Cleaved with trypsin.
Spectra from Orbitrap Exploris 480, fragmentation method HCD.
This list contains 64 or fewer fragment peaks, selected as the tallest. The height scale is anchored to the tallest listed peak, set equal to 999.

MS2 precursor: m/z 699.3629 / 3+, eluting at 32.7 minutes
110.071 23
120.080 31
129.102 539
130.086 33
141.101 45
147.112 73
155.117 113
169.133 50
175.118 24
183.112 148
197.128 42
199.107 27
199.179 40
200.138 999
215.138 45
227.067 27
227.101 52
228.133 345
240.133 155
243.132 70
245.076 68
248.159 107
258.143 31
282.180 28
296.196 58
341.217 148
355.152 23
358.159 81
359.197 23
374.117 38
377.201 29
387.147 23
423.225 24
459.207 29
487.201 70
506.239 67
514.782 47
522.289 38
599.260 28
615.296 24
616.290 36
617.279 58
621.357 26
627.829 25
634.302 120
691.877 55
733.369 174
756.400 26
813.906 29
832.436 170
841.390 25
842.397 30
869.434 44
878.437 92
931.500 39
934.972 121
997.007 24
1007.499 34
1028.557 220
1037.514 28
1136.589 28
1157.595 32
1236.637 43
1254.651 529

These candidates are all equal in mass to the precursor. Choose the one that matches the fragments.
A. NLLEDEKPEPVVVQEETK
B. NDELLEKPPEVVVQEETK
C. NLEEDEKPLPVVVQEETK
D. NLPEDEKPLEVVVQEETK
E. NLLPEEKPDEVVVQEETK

A, namely NLLEDEKPEPVVVQEETK. Matched b and y ions stand at 20 for A, 13 for B, 12 for C, 10 for D and 12 for E.

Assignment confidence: secure
Peak annotations:
129.102  y1-H2O
130.086  y1-NH3
147.112  y1
169.133  int. PV-CO
197.128  int. PV
199.107  int. PE-CO
200.138  a2
215.138  int. LE-CO
227.067  int. ED-H2O
227.101  int. PE
228.133  b2
240.133  int. EK-H2O
243.132  int. LE
245.076  int. ED
248.159  y2
258.143  int. EK
296.196  int. PVV
341.217  b3
358.159  int. LED
374.117  int. EDE
377.201  y3
387.147  int. QEE
487.201  int. LEDE
506.239  y4
514.782  y9++
522.289  int. PEPVV
616.290  y5-H2O
617.279  y5-NH3
621.357  int. PEPVVV
627.829  y11++
634.302  y5
691.877  y12++
733.369  y6
756.400  y13++
813.906  y14++
832.436  y7
869.434  y15-H2O++
878.437  y15++
931.500  y8
934.972  y16++
1028.557  y9
1157.595  y10
1236.637  y11-H2O
1254.651  y11